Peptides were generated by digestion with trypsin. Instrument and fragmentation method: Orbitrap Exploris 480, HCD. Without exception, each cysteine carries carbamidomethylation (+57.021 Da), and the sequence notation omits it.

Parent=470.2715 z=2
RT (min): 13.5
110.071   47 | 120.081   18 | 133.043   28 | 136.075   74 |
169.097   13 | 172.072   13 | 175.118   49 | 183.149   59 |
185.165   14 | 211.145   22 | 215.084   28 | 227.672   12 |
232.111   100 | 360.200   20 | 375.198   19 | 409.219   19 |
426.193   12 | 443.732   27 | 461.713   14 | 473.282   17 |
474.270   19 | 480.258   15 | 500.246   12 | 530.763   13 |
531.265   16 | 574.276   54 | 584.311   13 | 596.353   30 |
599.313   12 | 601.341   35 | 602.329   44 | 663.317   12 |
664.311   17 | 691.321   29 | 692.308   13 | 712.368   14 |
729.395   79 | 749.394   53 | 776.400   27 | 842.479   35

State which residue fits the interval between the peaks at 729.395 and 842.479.
The gap comes to 113.084. The residue that fits is leucine or isoleucine (L/I), residue mass 113.084.

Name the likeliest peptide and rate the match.
  PLQQLGQR (confident)

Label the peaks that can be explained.
| m/z | ion |
|---|---|
| 175.118 | y1 |
| 360.200 | y3 |
| 473.282 | y4 |
| 601.341 | y5 |
| 729.395 | y6 |
| 842.479 | y7 |
| 211.145 | b2 |
| 584.311 | y5-NH3 |
| 712.368 | y6-NH3 |
| 183.149 | a2 |

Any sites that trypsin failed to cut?
It has none.

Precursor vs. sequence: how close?
Theory gives m/z 470.2722; the error is then -1.4 ppm.

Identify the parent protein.
Carbonic anhydrase 4 (CA4, P22748), residues 272 to 279.